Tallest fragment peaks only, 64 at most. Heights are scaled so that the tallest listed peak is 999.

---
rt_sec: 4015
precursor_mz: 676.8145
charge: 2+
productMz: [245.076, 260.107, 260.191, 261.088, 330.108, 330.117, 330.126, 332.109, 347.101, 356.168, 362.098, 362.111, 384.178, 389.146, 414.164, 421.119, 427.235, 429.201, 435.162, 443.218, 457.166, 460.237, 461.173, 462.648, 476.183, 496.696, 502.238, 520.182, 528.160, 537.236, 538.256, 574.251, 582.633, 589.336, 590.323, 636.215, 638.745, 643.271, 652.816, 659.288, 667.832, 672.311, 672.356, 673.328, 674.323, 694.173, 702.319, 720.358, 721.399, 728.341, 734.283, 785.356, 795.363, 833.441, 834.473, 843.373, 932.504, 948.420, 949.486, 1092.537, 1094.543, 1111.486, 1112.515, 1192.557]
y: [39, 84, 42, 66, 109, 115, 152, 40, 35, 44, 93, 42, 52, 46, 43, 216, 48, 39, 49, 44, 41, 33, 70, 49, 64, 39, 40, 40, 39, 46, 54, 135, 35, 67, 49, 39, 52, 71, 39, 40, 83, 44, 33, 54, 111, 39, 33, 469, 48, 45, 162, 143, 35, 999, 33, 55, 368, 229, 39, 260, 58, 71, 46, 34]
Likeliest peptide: MEC[Carbamidomethyl]VLMDDVIK
How sure: 90%
Also possible: none
Chemical formula: C56H97N13O19S3; Monoisotopic mass: 1351.6186 Da; Precursor error: -3.1 ppm; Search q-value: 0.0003; From protein: Apolipoprotein M (LOC113120064, A0A6P6RJ17); Measured neutral mass: 1351.614 Da; Stretches of unproven order: M1-E2, M6-K11
What each peak is:
ion	m/z
int. C[Carbamidomethyl]V	260.107
b(2)	261.088
int. DDV	330.126
int. MDD	362.098
int. EC[Carbamidomethyl]V	389.146
b(3)	421.119
b(4)	520.182
y(9)-NH3(2+)	538.256
y(6)	720.358
y(7)	833.441
y(8)	932.504
y(9)	1092.537

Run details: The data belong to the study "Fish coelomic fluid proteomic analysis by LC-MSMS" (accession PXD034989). Enzyme used for proteolysis: trypsin. Mass spectrometer: timsTOF Pro.